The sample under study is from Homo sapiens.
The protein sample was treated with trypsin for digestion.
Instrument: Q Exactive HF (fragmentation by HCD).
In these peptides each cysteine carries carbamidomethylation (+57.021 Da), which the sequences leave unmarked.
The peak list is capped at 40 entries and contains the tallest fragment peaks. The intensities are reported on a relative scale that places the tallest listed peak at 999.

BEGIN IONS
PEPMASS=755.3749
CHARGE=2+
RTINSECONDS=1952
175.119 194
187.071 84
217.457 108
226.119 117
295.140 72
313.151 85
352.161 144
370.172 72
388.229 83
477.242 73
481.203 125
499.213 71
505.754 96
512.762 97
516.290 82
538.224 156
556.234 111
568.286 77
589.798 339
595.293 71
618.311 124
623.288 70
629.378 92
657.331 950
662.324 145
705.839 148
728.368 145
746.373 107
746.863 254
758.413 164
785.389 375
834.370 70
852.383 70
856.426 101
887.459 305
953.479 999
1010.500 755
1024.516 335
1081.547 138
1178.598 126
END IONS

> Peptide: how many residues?
The peptide has 13 residues.

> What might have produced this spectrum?
VSGNQHEELQNVR - 99%

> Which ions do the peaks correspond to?
- 175.119: y1
- 226.119: b3-H2O
- 388.229: y3
- 512.762: y8++
- 516.290: y4
- 595.293: a6
- 623.288: b6
- 629.378: y5
- 662.324: y11++
- 705.839: y12++
- 746.373: prec-H2O++
- 746.863: prec-NH3++
- 758.413: y6
- 887.459: y7
- 1024.516: y8